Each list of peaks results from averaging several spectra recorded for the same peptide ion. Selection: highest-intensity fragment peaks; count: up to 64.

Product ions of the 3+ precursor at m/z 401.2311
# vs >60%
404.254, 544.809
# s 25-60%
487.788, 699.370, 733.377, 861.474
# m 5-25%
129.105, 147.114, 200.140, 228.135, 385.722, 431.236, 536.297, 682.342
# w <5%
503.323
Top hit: INIKDDVSAVK
Match probability: 99%
Molecular formula: C52H92N14O18 | Monoisotopic mass: 1200.6714 Da
Annotation: 147.114 y1, 404.254 y4, 503.323 y5, 733.377 y7, 861.474 y8, 431.236 y8^2+, 487.788 y9^2+, 544.809 y10^2+, 228.135 b2, 699.370 b6, 129.105 y1-18, 536.297 y10-17^2+, 682.342 b6-17, 200.140 a2

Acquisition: The material is from Zea mays. Spectra were acquired by CID fragmentation.